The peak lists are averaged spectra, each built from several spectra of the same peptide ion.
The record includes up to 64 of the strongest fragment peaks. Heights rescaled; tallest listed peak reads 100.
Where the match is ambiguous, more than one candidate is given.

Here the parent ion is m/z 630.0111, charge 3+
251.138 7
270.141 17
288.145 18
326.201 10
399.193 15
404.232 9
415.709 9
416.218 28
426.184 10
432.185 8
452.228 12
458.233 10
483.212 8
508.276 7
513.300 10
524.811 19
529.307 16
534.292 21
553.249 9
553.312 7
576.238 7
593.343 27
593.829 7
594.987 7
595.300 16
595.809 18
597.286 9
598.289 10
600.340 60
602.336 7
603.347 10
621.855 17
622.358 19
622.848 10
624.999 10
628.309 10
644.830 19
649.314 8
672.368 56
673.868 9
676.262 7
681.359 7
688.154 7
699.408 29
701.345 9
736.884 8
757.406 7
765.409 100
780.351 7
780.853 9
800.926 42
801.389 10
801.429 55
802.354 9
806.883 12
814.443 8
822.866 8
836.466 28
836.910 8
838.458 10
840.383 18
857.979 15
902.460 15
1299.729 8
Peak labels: y4 = 416.218; y5 = 529.307; y6 = 600.340; y7 = 699.408; y8 = 836.466; y10^2 = 524.811; y11^2 = 593.343; y12^2 = 621.855; y13^2 = 672.368; y14^2 = 765.409; y15^2 = 800.926; y15^3 = 534.292; b3 = 288.145; b8 = 840.383; b11^2 = 595.300; b12^2 = 644.830; b14^2 = 736.884; y4-17 = 399.193; b3-18 = 270.141; b6-18 = 628.309; internal SLAW = 458.233; b11^2+i = 595.809; y12^2+i = 622.358; y15^2+i = 801.429
Proposed peptide: SSLAWTGHLVHVAIPGSR
Est. probability: 0.99
PTMs: none
Chemical formula: C85H134N26O23
Calculated mass: 1887.0115 Da
Explained intensity: 65%
Bond coverage: 11 of 17
Stretches of unproven order: S1-L3, L9-V10, P15-R18

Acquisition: Taxon: Zea mays. These are CID spectra.